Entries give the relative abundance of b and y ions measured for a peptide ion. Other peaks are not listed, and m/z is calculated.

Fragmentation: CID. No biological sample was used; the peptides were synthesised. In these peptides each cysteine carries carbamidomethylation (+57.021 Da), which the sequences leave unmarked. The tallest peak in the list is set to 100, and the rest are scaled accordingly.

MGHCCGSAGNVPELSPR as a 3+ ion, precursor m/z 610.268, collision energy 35
175.119 ... 1 (y1);
180.106 ... 1 (y3++);
189.069 ... 1 (b2);
272.172 ... 2 (y2);
301.169 ... 1 (y5++);
326.128 ... 1 (b3);
349.695 ... 25 (y6++);
352.109 ... 1 (b6++);
359.204 ... 3 (y3);
399.229 ... 2 (y7++);
431.144 ... 1 (b8++);
456.251 ... 1 (y8++);
459.654 ... 1 (b9++);
472.288 ... 6 (y4);
484.762 ... 1 (y9++);
486.159 ... 1 (b4);
516.676 ... 14 (b10++);
520.280 ... 2 (y10++);
563.796 ... 2 (y11++);
566.210 ... 100 (b11++);
592.307 ... 21 (y12++);
601.330 ... 18 (y5);
614.736 ... 1 (b12++);
646.189 ... 1 (b5);
672.322 ... 1 (y13++);
679.258 ... 1 (b13++);
698.383 ... 81 (y6);
703.211 ... 1 (b6);
735.800 ... 4 (b14++);
752.338 ... 1 (y14++);
779.316 ... 3 (b15++);
790.243 ... 1 (b7);
797.452 ... 2 (y7);
820.867 ... 1 (y15++);
827.842 ... 1 (b16++);
861.280 ... 1 (b8);
911.495 ... 1 (y8);
918.302 ... 1 (b9);
968.516 ... 1 (y9);
1032.344 ... 2 (b10);
1039.553 ... 1 (y10);
1131.413 ... 13 (b11)

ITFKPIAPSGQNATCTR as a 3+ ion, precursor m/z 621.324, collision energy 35
175.119 ... 1 (y1);
215.139 ... 5 (b2);
276.167 ... 7 (y2);
294.181 ... 1 (b5++);
304.645 ... 1 (y5++);
350.723 ... 1 (b6++);
361.666 ... 2 (y6++);
362.207 ... 2 (b3);
386.242 ... 2 (b7++);
425.695 ... 4 (y7++);
434.768 ... 4 (b8++);
436.197 ... 13 (y3);
454.206 ... 6 (y8++);
478.284 ... 4 (b9++);
490.302 ... 4 (b4);
497.722 ... 6 (y9++);
506.795 ... 5 (b10++);
537.245 ... 100 (y4);
546.249 ... 66 (y10++);
570.824 ... 17 (b11++);
581.767 ... 9 (y11++);
587.355 ... 4 (b5);
608.282 ... 30 (y5);
627.846 ... 5 (b12++);
638.309 ... 1 (y12++);
663.364 ... 53 (b13++);
686.836 ... 7 (y13++);
700.439 ... 11 (b6);
713.888 ... 11 (b14++);
722.325 ... 32 (y6);
750.883 ... 7 (y14++);
771.476 ... 81 (b7);
793.903 ... 9 (b15++);
824.417 ... 35 (y15++);
844.427 ... 6 (b16++);
850.384 ... 7 (y7);
868.529 ... 1 (b8);
874.941 ... 8 (y16++);
907.405 ... 5 (y8);
955.561 ... 7 (b9);
994.437 ... 4 (y9);
1012.583 ... 5 (b10);
1091.490 ... 1 (y10);
1140.641 ... 3 (b11);
1162.527 ... 1 (y11);
1254.684 ... 1 (b12);
1372.664 ... 1 (y13)

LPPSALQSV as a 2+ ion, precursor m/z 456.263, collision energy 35
205.118 ... 10 (y2);
211.144 ... 31 (b2);
308.197 ... 1 (b3);
333.177 ... 2 (y3);
395.229 ... 1 (b4);
446.261 ... 1 (y4);
466.266 ... 1 (b5);
579.350 ... 1 (b6);
701.383 ... 100 (y7);
707.409 ... 13 (b7);
794.441 ... 5 (b8);
798.436 ... 21 (y8)

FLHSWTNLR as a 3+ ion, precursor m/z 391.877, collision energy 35
144.605 ... 1 (y2++);
175.119 ... 8 (y1);
199.613 ... 1 (b3++);
201.627 ... 2 (y3++);
243.129 ... 7 (b4++);
252.150 ... 14 (y4++);
261.160 ... 5 (b2);
288.203 ... 35 (y2);
336.169 ... 49 (b5++);
345.190 ... 4 (y5++);
398.219 ... 8 (b3);
402.246 ... 86 (y3);
443.714 ... 5 (b7++);
457.236 ... 31 (y7++);
485.251 ... 6 (b4);
500.256 ... 3 (b8++);
503.294 ... 60 (y4);
513.778 ... 100 (y8++);
671.330 ... 7 (b5);
689.373 ... 2 (y5);
772.378 ... 3 (b6);
776.405 ... 3 (y6);
886.421 ... 1 (b7)

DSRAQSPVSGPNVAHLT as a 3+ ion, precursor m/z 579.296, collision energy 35
180.087 ... 1 (b3++);
203.066 ... 1 (b2);
221.126 ... 1 (y4++);
233.150 ... 2 (y2);
279.635 ... 1 (b5++);
323.151 ... 4 (b6++);
327.682 ... 1 (y6++);
359.167 ... 3 (b3);
370.208 ... 11 (y3);
371.678 ... 29 (b7++);
376.208 ... 54 (y7++);
404.719 ... 44 (y8++);
421.212 ... 83 (b8++);
430.204 ... 3 (b4);
441.246 ... 39 (y4);
448.235 ... 88 (y9++);
464.728 ... 54 (b9++);
493.239 ... 45 (b10++);
540.314 ... 22 (y5);
541.765 ... 13 (b11++);
546.296 ... 42 (y11++);
558.263 ... 28 (b5);
589.812 ... 21 (y12++);
598.786 ... 3 (b12++);
645.295 ... 36 (b6);
648.321 ... 48 (b13++);
654.357 ... 7 (y6);
683.839 ... 26 (b14++);
689.360 ... 5 (y14++);
742.348 ... 1 (b7);
751.410 ... 100 (y7);
752.369 ... 50 (b15++);
767.410 ... 2 (y15++);
808.431 ... 67 (y8);
808.911 ... 67 (b16++);
810.926 ... 1 (y16++);
841.416 ... 64 (b8);
895.463 ... 95 (y9);
928.448 ... 24 (b9);
985.470 ... 19 (b10);
994.532 ... 3 (y10);
1082.522 ... 1 (b11);
1091.584 ... 2 (y11);
1178.616 ... 1 (y12)

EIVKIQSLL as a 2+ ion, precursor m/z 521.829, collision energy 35
235.652 ... 1 (b4++);
243.134 ... 10 (b2);
245.186 ... 6 (y2);
292.194 ... 1 (b5++);
332.218 ... 18 (y3);
342.202 ... 1 (b3);
356.224 ... 2 (b6++);
399.740 ... 12 (b7++);
456.282 ... 100 (b8++);
460.277 ... 9 (y4);
470.297 ... 4 (b4);
573.361 ... 5 (y5);
583.381 ... 3 (b5);
701.456 ... 7 (y6);
711.440 ... 5 (b6);
798.472 ... 12 (b7);
800.524 ... 9 (y7);
911.556 ... 34 (b8);
913.608 ... 1 (y8)

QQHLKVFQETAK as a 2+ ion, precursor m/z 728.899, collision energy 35
218.150 ... 2 (y2);
257.124 ... 3 (b2);
319.198 ... 16 (y3);
362.187 ... 1 (y6++);
394.183 ... 7 (b3);
441.253 ... 1 (b7++);
448.240 ... 10 (y4);
475.769 ... 1 (y8++);
505.283 ... 1 (b8++);
507.267 ... 8 (b4);
532.311 ... 5 (y9++);
576.299 ... 11 (y5);
600.840 ... 100 (y10++);
620.328 ... 3 (b10++);
635.362 ... 3 (b5);
655.846 ... 41 (b11++);
664.870 ... 12 (y11++);
723.367 ... 22 (y6);
734.431 ... 1 (b6);
822.436 ... 48 (y7);
881.499 ... 4 (b7);
950.531 ... 63 (y8);
1009.558 ... 2 (b8);
1063.615 ... 26 (y9);
1138.600 ... 6 (b9);
1200.674 ... 35 (y10);
1239.648 ... 1 (b10);
1310.685 ... 4 (b11);
1328.732 ... 1 (y11)

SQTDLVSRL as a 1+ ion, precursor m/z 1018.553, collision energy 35
375.235 ... 4 (y3);
432.173 ... 3 (b4);
474.303 ... 32 (y4);
545.257 ... 4 (b5);
587.388 ... 100 (y5);
644.325 ... 7 (b6);
702.414 ... 7 (y6);
731.357 ... 1 (b7);
803.462 ... 5 (y7);
887.458 ... 52 (b8);
931.521 ... 1 (y8)

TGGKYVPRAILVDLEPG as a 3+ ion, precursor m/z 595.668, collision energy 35
173.092 ... 8 (y2);
216.098 ... 1 (b3);
254.132 ... 1 (b5++);
302.135 ... 1 (y3);
344.193 ... 1 (b4);
352.192 ... 1 (b7++);
415.219 ... 1 (y4);
430.243 ... 1 (b8++);
507.256 ... 1 (b5);
522.303 ... 1 (b10++);
530.246 ... 1 (y5);
541.814 ... 1 (y10++);
606.325 ... 1 (b6);
628.380 ... 4 (b12++);
629.314 ... 1 (y6);
685.893 ... 2 (b13++);
703.377 ... 1 (b7);
721.406 ... 1 (y13++);
742.398 ... 3 (y7);
742.435 ... 3 (b14++);
785.454 ... 1 (y14++);
806.956 ... 100 (b15++);
842.475 ... 1 (y16++);
859.478 ... 1 (b8);
926.519 ... 1 (y9);
930.516 ... 1 (b9);
1043.600 ... 1 (b10);
1082.620 ... 1 (y10);
1255.752 ... 1 (b12)

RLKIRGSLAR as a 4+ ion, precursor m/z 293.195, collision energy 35
133.434 ... 1 (b3+++);
175.119 ... 6 (y1);
223.640 ... 1 (y4++);
246.156 ... 42 (y2);
252.150 ... 2 (y5++);
256.189 ... 5 (b4++);
270.192 ... 23 (b2);
271.180 ... 5 (b7+++);
308.875 ... 2 (b8+++);
330.201 ... 20 (y6++);
332.554 ... 1 (b9+++);
334.240 ... 1 (b5++);
338.557 ... 2 (y9+++);
359.240 ... 4 (y3);
362.751 ... 1 (b6++);
386.743 ... 100 (y7++);
398.287 ... 13 (b3);
406.267 ... 4 (b7++);
446.272 ... 1 (y4);
450.791 ... 5 (y8++);
462.809 ... 3 (b8++);
498.327 ... 1 (b9++);
503.294 ... 1 (y5);
507.333 ... 1 (y9++);
511.371 ... 1 (b4);
659.395 ... 1 (y6);
667.473 ... 1 (b5)

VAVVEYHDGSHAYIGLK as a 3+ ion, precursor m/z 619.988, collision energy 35
260.197 ... 1 (y2);
270.181 ... 9 (b3);
297.186 ... 1 (y5++);
317.218 ... 1 (y3);
332.705 ... 1 (y6++);
369.250 ... 4 (b4);
401.235 ... 3 (y7++);
430.302 ... 2 (y4);
444.751 ... 1 (y8++);
457.224 ... 1 (b8++);
473.261 ... 19 (y9++);
498.292 ... 3 (b5);
529.251 ... 1 (b10++);
593.366 ... 6 (y5);
597.781 ... 5 (b11++);
599.304 ... 25 (y11++);
633.299 ... 1 (b12++);
661.356 ... 2 (b6);
664.403 ... 4 (y6);
680.836 ... 33 (y12++);
714.831 ... 2 (b13++);
745.357 ... 57 (y13++);
771.373 ... 3 (b14++);
794.891 ... 100 (y14++);
798.414 ... 2 (b7);
799.884 ... 4 (b15++);
844.426 ... 97 (y15++);
856.426 ... 5 (b16++);
879.944 ... 24 (y16++);
888.494 ... 1 (y8);
913.441 ... 7 (b8);
945.515 ... 2 (y9);
970.463 ... 1 (b9);
1057.495 ... 1 (b10);
1060.542 ... 2 (y10);
1194.554 ... 1 (b11);
1197.601 ... 1 (y11);
1360.664 ... 1 (y12);
1489.707 ... 1 (y13);
1541.738 ... 1 (b14)

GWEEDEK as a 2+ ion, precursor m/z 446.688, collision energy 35
147.113 ... 1 (y1);
244.108 ... 52 (b2);
260.616 ... 1 (y4++);
276.155 ... 8 (y2);
325.137 ... 1 (y5++);
373.151 ... 7 (b3);
391.182 ... 3 (y3);
418.177 ... 2 (y6++);
502.193 ... 3 (b4);
520.225 ... 21 (y4);
617.220 ... 8 (b5);
649.268 ... 100 (y5);
746.263 ... 2 (b6)

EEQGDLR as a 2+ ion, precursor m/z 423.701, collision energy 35
175.119 ... 32 (y1);
259.092 ... 8 (b2);
288.203 ... 71 (y2);
294.659 ... 64 (y5++);
359.180 ... 10 (y6++);
387.151 ... 18 (b3);
403.230 ... 29 (y3);
444.173 ... 4 (b4);
460.251 ... 100 (y4);
559.199 ... 12 (b5);
588.310 ... 20 (y5);
672.284 ... 6 (b6);
717.353 ... 4 (y6)